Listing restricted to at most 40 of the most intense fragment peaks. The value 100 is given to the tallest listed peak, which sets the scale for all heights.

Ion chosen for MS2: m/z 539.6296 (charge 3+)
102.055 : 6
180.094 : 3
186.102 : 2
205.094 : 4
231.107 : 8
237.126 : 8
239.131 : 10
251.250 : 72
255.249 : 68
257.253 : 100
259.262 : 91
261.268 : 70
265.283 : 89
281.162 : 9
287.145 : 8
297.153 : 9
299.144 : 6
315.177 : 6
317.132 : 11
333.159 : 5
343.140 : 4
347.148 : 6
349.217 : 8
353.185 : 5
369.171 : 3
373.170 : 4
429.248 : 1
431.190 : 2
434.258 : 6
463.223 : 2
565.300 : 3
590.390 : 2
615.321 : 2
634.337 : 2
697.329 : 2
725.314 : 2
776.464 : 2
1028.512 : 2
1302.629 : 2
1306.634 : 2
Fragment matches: 102.055 is immonium E | 434.258 is b1 | 565.300 is b2 | 590.390 is y2-NH3 | 697.329 is a3 | 725.314 is b3 | 776.464 is y4-NH3
Plausible peptides:
#1 [+304.2071]-EMC[+57.0215]VGEK[+304.2071]R	fairly high, 85%
#2 other	very low, 15%
Modified residues: a TMTpro tag on the N-terminus, carbamidomethylation on C3 and a TMTpro tag on K7
Formula: C55[13C]14H119N15[15N]4O20S2
Precursor mass error: -0.1 ppm
Share of listed intensity explained: 4%
Backbone bonds with an ion: 3 of 7
Source protein: peptidylprolyl isomerase (Fkbp9, G3HMQ0)
Location: 435-442
Order taken from the database: V4-R8

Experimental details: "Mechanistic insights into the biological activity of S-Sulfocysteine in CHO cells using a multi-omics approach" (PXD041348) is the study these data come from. This one is from Cricetulus griseus. Experimental condition: run type: fraction series; strain: CHO-K1 GS; material: cells; extract: tryptic peptides, high pH reversed-phase fraction; fraction: fraction 3. Digestion was done with trypsin. Data were collected on timsTOF Pro.